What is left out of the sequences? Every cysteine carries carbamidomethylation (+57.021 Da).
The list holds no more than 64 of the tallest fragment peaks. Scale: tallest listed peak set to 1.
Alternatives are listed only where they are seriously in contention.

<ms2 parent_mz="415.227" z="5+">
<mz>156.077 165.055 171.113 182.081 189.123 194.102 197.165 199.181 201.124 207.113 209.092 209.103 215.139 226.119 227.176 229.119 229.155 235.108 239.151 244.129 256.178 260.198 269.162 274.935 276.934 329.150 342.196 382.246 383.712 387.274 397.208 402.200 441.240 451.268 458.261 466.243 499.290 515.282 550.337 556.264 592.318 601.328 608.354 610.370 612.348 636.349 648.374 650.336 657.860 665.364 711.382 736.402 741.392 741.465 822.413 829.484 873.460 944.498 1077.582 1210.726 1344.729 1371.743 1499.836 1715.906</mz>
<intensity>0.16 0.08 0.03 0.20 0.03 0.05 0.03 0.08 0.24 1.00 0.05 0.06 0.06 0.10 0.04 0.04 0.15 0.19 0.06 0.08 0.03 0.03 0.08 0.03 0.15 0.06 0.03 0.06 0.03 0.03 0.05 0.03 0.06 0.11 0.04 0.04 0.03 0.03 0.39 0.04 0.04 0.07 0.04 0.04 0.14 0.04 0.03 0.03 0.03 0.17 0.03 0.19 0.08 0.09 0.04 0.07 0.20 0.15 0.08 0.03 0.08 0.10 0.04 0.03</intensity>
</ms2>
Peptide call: KDITDKGLEKAHADVRIY
Assignment confidence: 0.99
Close rivals: none
Modified residues: none; Intensity explained: 34%; Protein match: Peptidase M3A/M3B catalytic domain-containing protein (eelo-2, O62512); Position in protein: 453-470
Annotated peaks:
m/z 182.081: y_1+
m/z 226.119: b_2-H2O+
m/z 244.129: b_2+
m/z 402.200: int TDKG
m/z 441.240: b_4-NH3+
m/z 451.268: y_3+
m/z 458.261: b_4+
m/z 466.243: int EKAH
m/z 550.337: y_4+
m/z 556.264: b_5-NH3+
m/z 592.318: y_10-H2O++
m/z 657.860: y_11++
m/z 665.364: y_5+
m/z 736.402: y_6+
m/z 873.460: y_7+
m/z 944.498: y_8+
m/z 1371.743: y_12+
m/z 1499.836: y_13+
m/z 1715.906: y_15+

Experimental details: Organism: Caenorhabditis elegans. The protease here was chymotrypsin.